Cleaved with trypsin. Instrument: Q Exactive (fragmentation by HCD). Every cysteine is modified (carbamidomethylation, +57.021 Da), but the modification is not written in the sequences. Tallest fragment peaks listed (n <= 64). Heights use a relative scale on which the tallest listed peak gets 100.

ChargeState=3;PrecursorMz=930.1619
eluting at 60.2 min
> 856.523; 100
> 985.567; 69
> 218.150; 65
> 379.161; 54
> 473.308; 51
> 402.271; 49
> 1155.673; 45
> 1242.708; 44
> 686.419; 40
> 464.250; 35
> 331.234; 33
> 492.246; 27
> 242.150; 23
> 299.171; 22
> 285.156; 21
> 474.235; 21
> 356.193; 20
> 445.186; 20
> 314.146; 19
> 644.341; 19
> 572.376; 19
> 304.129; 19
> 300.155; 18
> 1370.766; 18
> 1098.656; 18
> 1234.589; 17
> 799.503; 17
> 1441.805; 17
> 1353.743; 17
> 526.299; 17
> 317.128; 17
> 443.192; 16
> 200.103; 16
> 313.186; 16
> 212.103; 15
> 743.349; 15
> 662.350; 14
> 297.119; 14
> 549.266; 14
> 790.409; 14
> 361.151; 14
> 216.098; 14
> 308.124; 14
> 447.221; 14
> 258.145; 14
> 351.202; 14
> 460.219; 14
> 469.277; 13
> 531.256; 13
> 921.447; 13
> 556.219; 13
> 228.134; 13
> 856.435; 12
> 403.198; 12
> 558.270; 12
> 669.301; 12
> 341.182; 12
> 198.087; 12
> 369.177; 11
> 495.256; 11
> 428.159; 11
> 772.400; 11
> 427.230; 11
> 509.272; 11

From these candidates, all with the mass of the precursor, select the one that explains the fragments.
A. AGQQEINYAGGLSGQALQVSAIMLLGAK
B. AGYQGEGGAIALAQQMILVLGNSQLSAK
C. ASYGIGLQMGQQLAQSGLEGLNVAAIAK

Candidate C: ASYGIGLQMGQQLAQSGLEGLNVAAIAK. Compare the matched b and y ions: 1 for A, 1 for B and 21 for C.

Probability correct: 99%
Fragment assignments: 218.15 -> y2 +AK, 331.23 -> y3 +I, 402.27 -> y4 +A, 473.31 -> y5 +A, 572.38 -> y6 +V, 686.42 -> y7 +N, 799.50 -> y8 +L, 856.52 -> y9 +G, 985.57 -> y10 +E, 1098.66 -> y11 +L, 1155.67 -> y12 +G, 1242.71 -> y13 +S, 1370.77 -> y14 +Q, 1441.81 -> y15 +A, 379.16 -> b4, 492.25 -> b5 +I, 549.27 -> b6 +G, 662.35 -> b7 +L, 790.41 -> b8 +Q, 921.45 -> b9 +M, 1234.59 -> b12 +GQQ, 1353.74 -> y14-NH3, 304.13 -> b3-H2O, 361.15 -> b4-H2O, 474.24 -> b5-H2O, 531.26 -> b6-H2O, 644.34 -> b7-H2O, 772.40 -> b8-H2O, 464.25 -> a5, 198.09 -> internal QS-H2O, 200.10 -> internal AQ, 216.10 -> internal QS, 228.13 -> internal LN, 242.15 -> internal LQ, 258.15 -> internal SGL, 285.16 -> internal GLN, 299.17 -> internal GLQ, 300.16 -> internal GLE, 308.12 -> internal SYG, 313.19 -> internal QLA, 314.15 -> internal GQQ, 317.13 -> internal QMG, 356.19 -> internal NVAA, 427.23 -> internal GQQL, 445.19 -> internal QMGQ